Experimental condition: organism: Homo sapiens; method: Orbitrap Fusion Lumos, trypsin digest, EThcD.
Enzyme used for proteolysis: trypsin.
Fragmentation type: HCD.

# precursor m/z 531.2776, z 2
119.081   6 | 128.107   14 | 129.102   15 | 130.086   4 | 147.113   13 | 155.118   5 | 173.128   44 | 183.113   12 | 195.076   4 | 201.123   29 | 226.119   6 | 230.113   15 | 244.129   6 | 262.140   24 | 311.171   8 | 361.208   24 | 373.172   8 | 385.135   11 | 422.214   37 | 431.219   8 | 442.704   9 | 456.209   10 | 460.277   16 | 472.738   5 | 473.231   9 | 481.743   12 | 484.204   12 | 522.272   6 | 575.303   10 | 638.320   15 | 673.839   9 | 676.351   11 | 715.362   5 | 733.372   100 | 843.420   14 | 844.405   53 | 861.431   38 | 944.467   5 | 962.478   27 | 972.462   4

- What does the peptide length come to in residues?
  A total of 10 residues.

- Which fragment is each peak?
  147.113  y1
262.140  y2
361.208  y3
460.277  y4
575.303  y5
676.351  y6
733.372  y7
861.431  y8
431.219  y8(2+)
962.478  y9
481.743  y9(2+)
201.123  b2
129.102  y1-H2O
130.086  y1-NH3
244.129  y2-H2O
715.362  y7-H2O
843.420  y8-H2O
844.405  y8-NH3
422.214  y8-H2O(2+)
944.467  y9-H2O
472.738  y9-H2O(2+)
473.231  y9-NH3(2+)
183.113  b2-H2O
311.171  b3-H2O
173.128  a2
522.272  prec-H2O(2+)
230.113  internal-TQ
373.172  internal-GTDV

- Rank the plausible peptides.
  1) VTQGTDVVDK (very strong, 99%)

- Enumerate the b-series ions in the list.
  b2.

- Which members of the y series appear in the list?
  y1, y2, y3, y4, y5, y6, y7, y8 and y9.